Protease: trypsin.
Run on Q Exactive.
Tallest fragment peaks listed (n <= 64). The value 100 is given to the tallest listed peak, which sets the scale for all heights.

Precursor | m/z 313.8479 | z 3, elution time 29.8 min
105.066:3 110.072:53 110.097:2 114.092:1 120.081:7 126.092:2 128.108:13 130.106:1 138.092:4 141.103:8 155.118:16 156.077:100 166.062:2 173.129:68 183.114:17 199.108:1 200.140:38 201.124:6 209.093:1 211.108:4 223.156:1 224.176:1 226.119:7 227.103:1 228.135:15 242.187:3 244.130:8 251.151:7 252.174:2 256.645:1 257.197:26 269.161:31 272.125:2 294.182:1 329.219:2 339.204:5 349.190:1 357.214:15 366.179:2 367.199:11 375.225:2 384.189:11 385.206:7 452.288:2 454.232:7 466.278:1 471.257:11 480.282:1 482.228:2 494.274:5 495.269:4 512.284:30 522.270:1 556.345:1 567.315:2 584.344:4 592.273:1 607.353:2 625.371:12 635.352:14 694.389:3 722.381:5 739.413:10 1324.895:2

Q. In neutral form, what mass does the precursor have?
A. 938.522 Da, found by subtracting 1.00728 from the m/z and multiplying the difference by 3.

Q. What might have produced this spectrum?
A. SINIKDIH - confident, 99%

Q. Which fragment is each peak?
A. imm(H) at 110.072, y1 at 156.077, a2 at 173.129, b2-H2O at 183.114, int. IN-CO at 200.140, b2 at 201.124, int. IN at 228.135, int. IK at 242.187, int. KD at 244.130, y2-H2O at 251.151, y4++ at 256.645, y2 at 269.161, int. IKD at 357.214, y3-H2O at 366.179, y3 at 384.189, int. NIKD at 471.257, y4-H2O at 494.274, y4 at 512.284, b5 at 556.345, y5-H2O at 607.353, y5 at 625.371, y6-NH3 at 722.381, y6 at 739.413

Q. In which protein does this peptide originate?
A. 5'-nucleotidase, C-terminal domain protein (Modular protein) (FUT82_02800, A0A0B7GW18, Treponema phagedenis), residues 622 to 629.

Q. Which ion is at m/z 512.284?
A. The peak at m/z 512.284 is assigned to y4, which represents the last 4 residues (KDIH), charge 1+.